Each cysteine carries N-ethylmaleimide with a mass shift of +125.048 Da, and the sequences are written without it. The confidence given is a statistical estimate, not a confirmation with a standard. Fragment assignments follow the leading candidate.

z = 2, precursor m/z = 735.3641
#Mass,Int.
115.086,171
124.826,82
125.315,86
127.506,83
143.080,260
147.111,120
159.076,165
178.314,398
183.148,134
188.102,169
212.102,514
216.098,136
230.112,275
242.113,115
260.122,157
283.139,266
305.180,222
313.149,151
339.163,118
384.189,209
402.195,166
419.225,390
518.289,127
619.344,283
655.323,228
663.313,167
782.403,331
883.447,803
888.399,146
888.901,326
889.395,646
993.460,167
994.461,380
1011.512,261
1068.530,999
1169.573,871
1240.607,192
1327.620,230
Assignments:
ion	m/z
y_1	147.111
y_3	305.180
y_4	419.225
y_5	518.289
y_6	619.344
y_7	782.403
y_8	883.447
y_9	1011.512
y_10	1068.530
y_11	1169.573
y_12	1240.607
b_2	143.080
b_3	230.112
b_5	402.195
y_13-H2O++	655.323
b_3-H2O	212.102
b_4-H2O	283.139
b_5-H2O	384.189
a_2	115.086
internal AS	159.076
internal SAT-H2O	242.113
internal SAT	260.122
Likeliest peptide: AASATGQTYTVNASK
Match confidence: almost certain, 99%
Chemical formula: C61H100N18O24
Precursor mass error: -1.5 ppm
Matched intensity: 68%
Residues whose order the peaks leave open: A13-S14

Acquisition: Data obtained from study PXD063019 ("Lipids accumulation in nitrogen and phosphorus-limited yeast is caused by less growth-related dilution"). Species listed for the study: Yarrowia lipolytica and Rhodotorula toruloides. The sample: strain: IFO0880; material: cells; method: label-free data-dependent acquisition, Orbitrap Fusion Lumos. The proteins were cleaved with trypsin. Frag. method: HCD.